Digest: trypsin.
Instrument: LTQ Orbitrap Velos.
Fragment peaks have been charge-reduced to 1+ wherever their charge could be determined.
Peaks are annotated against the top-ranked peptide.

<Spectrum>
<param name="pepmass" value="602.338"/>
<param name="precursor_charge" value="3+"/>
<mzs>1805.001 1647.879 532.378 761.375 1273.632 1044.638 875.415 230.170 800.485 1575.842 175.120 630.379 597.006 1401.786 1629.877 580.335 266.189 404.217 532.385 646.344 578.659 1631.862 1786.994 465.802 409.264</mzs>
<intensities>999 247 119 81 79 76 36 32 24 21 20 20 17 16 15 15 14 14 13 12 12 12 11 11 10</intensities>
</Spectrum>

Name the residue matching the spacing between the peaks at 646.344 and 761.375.
It works out to 115.031, which fits aspartate (D) (residue mass 115.027).

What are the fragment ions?
175.120  y1+
230.170  cleaved tag
404.217  b1+
465.802  y6++
532.378  y2+
580.335  y8++
630.379  y3-NH3+
646.344  b3+
761.375  b4+
800.485  y5-NH3+
875.415  b5+
1044.638  y7+
1273.632  b9+
1401.786  y10+
1805.001  prec+

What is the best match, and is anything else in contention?
* [+229.1629]-C[+71.0371]LEDNLGIDK[+229.1629]R [99%]

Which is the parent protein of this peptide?
Excitatory amino acid transporter 2 (Slc1a2, P43006), residues 373 to 383; the same sequence is also encoded elsewhere (other genes: 1).

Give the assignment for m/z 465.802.
The ion observed at m/z 465.802 is y6++. It represents the last 6 residues (LGIDKR), charge 2+.